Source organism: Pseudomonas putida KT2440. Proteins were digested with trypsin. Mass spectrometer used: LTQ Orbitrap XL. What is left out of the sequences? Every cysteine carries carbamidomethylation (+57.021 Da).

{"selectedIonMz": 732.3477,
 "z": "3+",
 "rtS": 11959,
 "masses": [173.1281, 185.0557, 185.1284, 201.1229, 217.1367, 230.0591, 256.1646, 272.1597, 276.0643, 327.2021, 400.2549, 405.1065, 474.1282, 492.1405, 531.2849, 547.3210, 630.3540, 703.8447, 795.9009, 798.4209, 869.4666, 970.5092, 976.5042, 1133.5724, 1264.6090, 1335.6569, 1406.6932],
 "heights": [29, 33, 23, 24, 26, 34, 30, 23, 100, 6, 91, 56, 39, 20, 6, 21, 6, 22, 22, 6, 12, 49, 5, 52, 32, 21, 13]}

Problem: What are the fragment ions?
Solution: 400.2549 y4+, 547.3210 y5+, 798.4209 y7+, 869.4666 y8+, 970.5092 y9+, 1133.5724 y10+, 1264.6090 y11+, 1335.6569 y12+, 1406.6932 y13+, 703.8447 y13++, 795.9009 y15++, 276.0643 b2+, 405.1065 b3+, 492.1405 b4+, 474.1282 b4-H2O+, 173.1281 internal-SI-CO, 185.1284 internal-IA, 201.1229 internal-SI, 256.1646 internal-ALA, 272.1597 internal-SIA, 327.2021 internal-ALAA

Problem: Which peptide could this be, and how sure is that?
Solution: CDESIALAAMYTANHFPGVK - secure

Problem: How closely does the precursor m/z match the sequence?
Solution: That is an error of +1.2 ppm, since the calculated m/z is 732.3468.

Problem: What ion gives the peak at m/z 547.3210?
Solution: The ion at m/z 547.3210 is y5+, corresponding to the last 5 residues (FPGVK), charge 1+.

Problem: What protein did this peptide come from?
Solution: Pyruvate kinase (pykA, Q88N54), residues 359 to 378.

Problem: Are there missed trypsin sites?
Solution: No missed sites.